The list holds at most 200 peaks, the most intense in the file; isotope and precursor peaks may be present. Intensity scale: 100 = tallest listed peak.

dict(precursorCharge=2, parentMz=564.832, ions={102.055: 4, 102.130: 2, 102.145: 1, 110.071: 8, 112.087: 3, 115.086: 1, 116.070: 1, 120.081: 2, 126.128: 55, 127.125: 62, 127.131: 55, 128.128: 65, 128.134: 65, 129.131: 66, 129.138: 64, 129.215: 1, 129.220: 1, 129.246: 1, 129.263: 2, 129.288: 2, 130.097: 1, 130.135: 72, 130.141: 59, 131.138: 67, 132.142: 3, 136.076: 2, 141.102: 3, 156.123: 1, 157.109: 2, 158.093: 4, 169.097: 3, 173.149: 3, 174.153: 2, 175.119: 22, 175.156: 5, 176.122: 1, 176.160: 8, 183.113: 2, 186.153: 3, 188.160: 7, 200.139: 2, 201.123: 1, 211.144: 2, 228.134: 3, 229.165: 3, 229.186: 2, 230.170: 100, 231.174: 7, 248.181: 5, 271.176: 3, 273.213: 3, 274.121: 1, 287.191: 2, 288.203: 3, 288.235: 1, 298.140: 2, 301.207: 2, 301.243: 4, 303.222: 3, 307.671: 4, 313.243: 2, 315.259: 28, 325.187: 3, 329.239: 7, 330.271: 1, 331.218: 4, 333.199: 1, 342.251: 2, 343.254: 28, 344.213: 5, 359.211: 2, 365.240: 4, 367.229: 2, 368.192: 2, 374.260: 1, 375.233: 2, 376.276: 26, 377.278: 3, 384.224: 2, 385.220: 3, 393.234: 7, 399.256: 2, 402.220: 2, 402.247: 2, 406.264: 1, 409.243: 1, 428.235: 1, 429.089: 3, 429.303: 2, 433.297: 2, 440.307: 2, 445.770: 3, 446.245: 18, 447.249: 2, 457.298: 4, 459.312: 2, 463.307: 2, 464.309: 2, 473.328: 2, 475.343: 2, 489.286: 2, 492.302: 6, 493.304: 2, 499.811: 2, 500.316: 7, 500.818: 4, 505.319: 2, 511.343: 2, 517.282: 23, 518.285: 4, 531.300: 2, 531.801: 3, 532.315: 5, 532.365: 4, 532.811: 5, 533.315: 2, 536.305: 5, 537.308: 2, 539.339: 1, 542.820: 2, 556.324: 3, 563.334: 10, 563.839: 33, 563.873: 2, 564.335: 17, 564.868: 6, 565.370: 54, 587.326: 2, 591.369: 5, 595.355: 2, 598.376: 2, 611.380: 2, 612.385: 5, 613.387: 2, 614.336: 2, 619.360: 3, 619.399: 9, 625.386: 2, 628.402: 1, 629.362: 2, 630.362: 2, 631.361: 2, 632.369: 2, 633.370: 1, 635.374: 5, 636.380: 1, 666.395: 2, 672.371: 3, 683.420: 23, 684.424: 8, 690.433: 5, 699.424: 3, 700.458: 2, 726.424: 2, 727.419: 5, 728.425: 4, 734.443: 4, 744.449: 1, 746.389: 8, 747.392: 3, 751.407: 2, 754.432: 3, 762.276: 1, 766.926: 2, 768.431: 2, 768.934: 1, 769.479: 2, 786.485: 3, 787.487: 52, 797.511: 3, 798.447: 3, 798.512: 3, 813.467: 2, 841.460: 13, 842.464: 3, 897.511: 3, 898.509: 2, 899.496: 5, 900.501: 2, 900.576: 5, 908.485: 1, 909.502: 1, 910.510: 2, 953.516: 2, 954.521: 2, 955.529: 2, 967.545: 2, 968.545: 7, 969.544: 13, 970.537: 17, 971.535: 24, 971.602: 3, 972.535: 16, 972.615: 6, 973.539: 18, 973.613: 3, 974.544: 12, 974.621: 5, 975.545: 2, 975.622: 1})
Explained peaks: y1 175.119, y2 288.203, y3 402.247, y5 612.385, y6 683.420, y7 798.447, b1 331.218, b2 446.245, b3 517.282, b4 614.336, b5 727.419, b6 841.460, y1-H2O 157.109, y1-NH3 158.093, y2-NH3 271.176, y3-NH3 385.220, y5-NH3 595.355, y6-NH3 666.395, b2-H2O 428.235, a1 303.222, a3 489.286, a5 699.424, a6 813.467, p-NH3^2 556.324, R-NH3 immonium 112.087, cleaved tag 230.170, reporter ion 126.128, reporter ion 127.125, reporter ion 127.131, reporter ion 128.128, reporter ion 128.134, reporter ion 129.131, reporter ion 129.138, reporter ion 130.135, reporter ion 130.141, reporter ion 131.138, reporter ion isotope 132.142, y1 isotope 176.122, cleaved tag isotope 231.174, b2 isotope 447.249, b3 isotope 518.285, y5 isotope 613.387, y6 isotope 684.424, b5 isotope 728.425, b6 isotope 842.464
Best candidate: [TMT6plex]-TDAPLNIR (99%)
Elemental formula: C46[13C]4H86N13[15N]O15 | Calculated monoisotopic mass: 1127.6502 Da | Intensity explained: 55% | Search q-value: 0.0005 | From protein: Heat shock protein 75 kDa, mitochondrial (Trap1, Q5XHZ0) | Residues: 335-342 | Protein's organism: Rattus norvegicus | Order taken from the database: none

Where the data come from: Taxon: Rattus norvegicus. The study asks how glucose stimulation changes protein phosphorylation and kinase activity over time in insulin-secreting rat beta-cells. INS-1E cells were exposed to high glucose (16.7 mM) or kept at low glucose (2.5 mM) for 5, 30 and 60 min. Samples were TMT10plex-multiplexed, so each run holds several conditions, and both phospho-enriched and non-enriched fractions were analysed. Proteins were subjected to digestion with trypsin. Source instrument: LTQ Orbitrap Elite.